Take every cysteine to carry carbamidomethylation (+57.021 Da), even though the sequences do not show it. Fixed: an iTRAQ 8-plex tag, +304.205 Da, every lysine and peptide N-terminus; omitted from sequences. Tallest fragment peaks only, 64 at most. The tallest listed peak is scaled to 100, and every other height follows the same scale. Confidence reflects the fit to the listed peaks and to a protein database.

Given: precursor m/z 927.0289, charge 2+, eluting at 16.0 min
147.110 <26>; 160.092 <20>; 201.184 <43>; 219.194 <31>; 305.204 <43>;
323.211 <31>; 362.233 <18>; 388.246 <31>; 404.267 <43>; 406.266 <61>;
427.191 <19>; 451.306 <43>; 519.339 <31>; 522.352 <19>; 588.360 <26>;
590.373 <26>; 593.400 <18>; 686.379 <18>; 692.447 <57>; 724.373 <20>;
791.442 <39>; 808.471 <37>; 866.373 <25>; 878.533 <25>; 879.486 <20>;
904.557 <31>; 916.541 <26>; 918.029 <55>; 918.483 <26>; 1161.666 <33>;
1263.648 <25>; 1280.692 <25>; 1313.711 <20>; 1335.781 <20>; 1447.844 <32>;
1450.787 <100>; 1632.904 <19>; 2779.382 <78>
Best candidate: TISANIAAN(deam)VAAK
Probability correct: 98%
Precursor error: -24.1 ppm | Backbone bonds with an ion: 9 of 12 | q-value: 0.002 | Measured neutral mass: 1852.043 Da
Marked peaks:
406.266  b(1)
692.447  y(4)
918.029  p-H2O²⁺
451.306  y(1)
791.442  b(5)
1161.666  b(9)
1447.844  y(12)
904.557  b(6)
519.339  b(2)
588.360  b(3)-H2O
878.533  y(6)
1313.711  b(11)-H2O
522.352  y(2)
593.400  y(3)

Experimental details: This sample is of Arachis hypogaea origin. Experimental condition: run type: fraction series; material: shell; extract: high-pH reversed-phase peptide fraction; itraq channels: mixed treatment conditions. Protein digestion was performed with trypsin. Mass spectrometer: TripleTOF 5600.